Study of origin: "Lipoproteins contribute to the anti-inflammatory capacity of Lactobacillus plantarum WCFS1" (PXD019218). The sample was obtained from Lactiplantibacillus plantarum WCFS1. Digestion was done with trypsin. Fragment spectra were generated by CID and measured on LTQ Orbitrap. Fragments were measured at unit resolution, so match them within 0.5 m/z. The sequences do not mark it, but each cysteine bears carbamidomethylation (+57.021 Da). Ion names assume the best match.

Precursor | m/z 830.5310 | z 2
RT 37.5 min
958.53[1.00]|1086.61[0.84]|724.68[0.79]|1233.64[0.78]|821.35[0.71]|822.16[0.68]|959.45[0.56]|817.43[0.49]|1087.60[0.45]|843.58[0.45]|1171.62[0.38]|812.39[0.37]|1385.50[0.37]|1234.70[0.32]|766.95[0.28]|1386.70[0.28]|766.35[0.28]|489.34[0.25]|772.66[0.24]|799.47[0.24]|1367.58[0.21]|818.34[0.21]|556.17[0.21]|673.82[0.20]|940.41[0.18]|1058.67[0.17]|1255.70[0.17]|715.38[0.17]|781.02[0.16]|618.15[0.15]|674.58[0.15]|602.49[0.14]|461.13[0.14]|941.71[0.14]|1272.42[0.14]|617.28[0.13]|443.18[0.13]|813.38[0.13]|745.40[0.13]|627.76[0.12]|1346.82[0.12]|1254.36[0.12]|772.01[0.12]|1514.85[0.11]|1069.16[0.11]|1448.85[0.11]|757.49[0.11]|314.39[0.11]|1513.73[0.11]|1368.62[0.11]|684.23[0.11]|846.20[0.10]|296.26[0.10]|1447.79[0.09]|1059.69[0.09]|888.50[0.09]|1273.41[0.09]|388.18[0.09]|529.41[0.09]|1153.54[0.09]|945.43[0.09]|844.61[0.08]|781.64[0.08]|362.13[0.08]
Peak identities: 388.18 -> y3, 489.34 -> y4, 602.49 -> y5, 715.38 -> y6, 772.66 -> y7, 843.58 -> y8, 958.53 -> y9, 1086.61 -> y10, 1233.64 -> y11, 617.28 -> y11^2+, 1346.82 -> y12, 673.82 -> y12^2+, 1447.79 -> y13, 724.68 -> y13^2+, 781.02 -> y14^2+, 314.39 -> b3, 817.43 -> b7, 888.50 -> b8, 945.43 -> b9, 1058.67 -> b10, 1171.62 -> b11, 1513.73 -> b14, 296.26 -> b3-H2O, 556.17 -> b5-H2O, 799.47 -> b7-H2O, 1153.54 -> b11-H2O, 1255.70 -> b12-NH3, 821.35 -> precursor-H2O^2+, 818.34 -> b7 13C, 844.61 -> y8 13C, 959.45 -> y9 13C, 1059.69 -> b10 13C, 1087.60 -> y10 13C, 1234.70 -> y11 13C, 1514.85 -> b14 13C
Peptide matches: {"VLTLFKDAGLITLKK": "secure, 99%"}
Elemental formula: C79H138N18O20 | Calculated mass: 1659.0335 Da | Intensity explained: 67% | Bonds covered: 13 of 14 | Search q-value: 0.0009 | Source protein: Lipoprotein (lp_2350, F9UQQ2) | Residues: 144-158 | Measured neutral mass: 1659.047 Da